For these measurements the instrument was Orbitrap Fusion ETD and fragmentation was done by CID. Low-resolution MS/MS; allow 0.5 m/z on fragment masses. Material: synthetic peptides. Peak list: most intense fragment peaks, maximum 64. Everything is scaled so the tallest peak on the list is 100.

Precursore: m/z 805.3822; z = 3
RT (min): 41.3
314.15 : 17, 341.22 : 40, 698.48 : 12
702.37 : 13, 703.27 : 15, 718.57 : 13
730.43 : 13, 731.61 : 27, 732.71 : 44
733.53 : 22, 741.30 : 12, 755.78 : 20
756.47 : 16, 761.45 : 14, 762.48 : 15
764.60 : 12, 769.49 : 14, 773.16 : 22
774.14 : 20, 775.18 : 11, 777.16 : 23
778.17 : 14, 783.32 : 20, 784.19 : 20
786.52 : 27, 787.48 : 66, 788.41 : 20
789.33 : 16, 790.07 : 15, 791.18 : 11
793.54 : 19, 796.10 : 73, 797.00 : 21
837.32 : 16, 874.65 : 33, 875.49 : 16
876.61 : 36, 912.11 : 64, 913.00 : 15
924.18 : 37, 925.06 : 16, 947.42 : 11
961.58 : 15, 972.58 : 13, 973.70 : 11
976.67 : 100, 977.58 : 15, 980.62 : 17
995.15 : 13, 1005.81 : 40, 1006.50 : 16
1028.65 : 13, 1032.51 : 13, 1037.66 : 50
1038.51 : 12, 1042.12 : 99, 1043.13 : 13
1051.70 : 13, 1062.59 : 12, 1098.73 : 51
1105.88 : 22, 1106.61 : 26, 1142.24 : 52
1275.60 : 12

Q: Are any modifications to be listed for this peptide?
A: Yes, record oxidation on M15.

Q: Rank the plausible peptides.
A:
1. MSLMEAQIDTNVEHM[Oxidation]IVDPPK: very strong

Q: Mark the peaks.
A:
ion	m/z
y3	341.22
y12²⁺	698.48
y15²⁺	876.61
y16²⁺	912.11
y17²⁺	976.67
y18²⁺	1042.12
y19²⁺	1098.73
y19³⁺	732.71
y20²⁺	1142.24
b18²⁺	1037.66
b3-H2O	314.15
b18-H2O²⁺	1028.65

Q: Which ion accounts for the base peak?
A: The annotation at m/z 976.67 is y17²⁺, which stands for the last 17 residues (EAQIDTNVEHMIVDPPK), charge 2+.

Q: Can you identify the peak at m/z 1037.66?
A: Ion: b18²⁺. m/z: 1037.66. Corresponds to the first 18 residues (MSLMEAQIDTNVEHMIVD), charge 2+.